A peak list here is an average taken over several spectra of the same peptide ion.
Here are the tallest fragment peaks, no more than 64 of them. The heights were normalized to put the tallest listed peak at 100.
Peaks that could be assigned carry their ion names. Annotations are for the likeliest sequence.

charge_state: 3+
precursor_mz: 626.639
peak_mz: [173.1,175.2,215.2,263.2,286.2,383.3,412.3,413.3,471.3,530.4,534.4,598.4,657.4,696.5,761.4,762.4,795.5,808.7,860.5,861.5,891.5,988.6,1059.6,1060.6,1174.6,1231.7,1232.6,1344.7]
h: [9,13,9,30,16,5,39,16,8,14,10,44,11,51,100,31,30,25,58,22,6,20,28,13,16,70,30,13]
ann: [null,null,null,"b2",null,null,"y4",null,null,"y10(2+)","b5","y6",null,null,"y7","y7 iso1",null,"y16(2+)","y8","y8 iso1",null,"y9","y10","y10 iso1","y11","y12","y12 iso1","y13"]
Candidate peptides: {"YVGDVLGDAQVYADHAGK": 0.99}
PTMs: none
Share of listed intensity explained: 76%
Order taken from the database: Y1-V2, G3-V5, A13-D14, H15-K18

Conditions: Derived from Zea mays. Frag. method: HCD. Fragment m/z values are accurate only to about 0.5.